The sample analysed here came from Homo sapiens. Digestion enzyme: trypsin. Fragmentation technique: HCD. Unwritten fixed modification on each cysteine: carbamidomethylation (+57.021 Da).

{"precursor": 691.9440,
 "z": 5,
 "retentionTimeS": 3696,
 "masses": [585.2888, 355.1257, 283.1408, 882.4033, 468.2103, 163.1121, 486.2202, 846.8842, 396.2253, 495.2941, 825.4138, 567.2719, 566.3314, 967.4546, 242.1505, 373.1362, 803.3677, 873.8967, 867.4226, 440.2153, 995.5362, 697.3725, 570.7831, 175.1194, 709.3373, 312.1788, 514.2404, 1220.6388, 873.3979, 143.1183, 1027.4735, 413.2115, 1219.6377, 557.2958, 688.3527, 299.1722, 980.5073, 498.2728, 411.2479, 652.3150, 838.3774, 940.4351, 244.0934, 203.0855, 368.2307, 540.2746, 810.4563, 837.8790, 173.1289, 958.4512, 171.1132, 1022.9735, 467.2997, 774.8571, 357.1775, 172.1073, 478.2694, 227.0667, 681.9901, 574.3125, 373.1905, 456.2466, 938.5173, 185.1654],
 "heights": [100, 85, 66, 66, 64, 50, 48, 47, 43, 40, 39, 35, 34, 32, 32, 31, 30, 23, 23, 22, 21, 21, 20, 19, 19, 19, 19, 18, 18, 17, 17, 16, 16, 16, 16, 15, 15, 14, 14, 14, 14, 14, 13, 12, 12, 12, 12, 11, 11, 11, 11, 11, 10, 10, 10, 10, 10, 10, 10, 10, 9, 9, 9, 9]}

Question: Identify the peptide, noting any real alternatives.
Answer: EDQLVPGQLVAMLQGIASGMNYLSN(deam)HNYVHR 99%

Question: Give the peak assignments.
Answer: {"int(VA-CO)": 143.1183, "int(VA)": 171.1132, "y1+": 175.1194, "int(AM)": 203.0855, "b2-H2O+": 227.0667, "int(QL)": 242.1505, "int(DQ)": 244.0934, "int(PGQ)": 283.1408, "int(GQL)": 299.1722, "y2+": 312.1788, "b3-H2O+": 355.1257, "int(DQL)": 357.1775, "b3+": 373.1362, "int(MLQ)": 373.1905, "int(PGQL)": 396.2253, "y3+": 411.2479, "y6++": 413.2115, "int(DQLV)": 456.2466, "b4-H2O+": 468.2103, "b4+": 486.2202, "int(PGQLV)": 495.2941, "y8++": 514.2404, "a5+": 557.2958, "int(PGQLVA)": 566.3314, "y9++": 570.7831, "y4+": 574.3125, "b5+": 585.2888, "y10++": 652.3150, "y5+": 688.3527, "y11++": 709.3373, "y12++": 774.8571, "y13++": 803.3677, "y6+": 825.4138, "y14-H2O++": 837.8790, "y14-NH3++": 838.3774, "y14++": 846.8842, "b8+": 867.4226, "y15-H2O++": 873.3979, "y15-NH3++": 873.8967, "y15++": 882.4033, "y7+": 940.4351, "y17-H2O++": 958.4512, "y17++": 967.4546, "b9+": 980.5073, "y18-NH3++": 1022.9735, "y8+": 1027.4735}

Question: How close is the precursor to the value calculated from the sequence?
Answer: The mass error is +2.1 ppm, as the calculated m/z is 691.9425.

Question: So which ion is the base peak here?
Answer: m/z 585.2888 is b5+: the first 5 residues (EDQLV), charge 1+.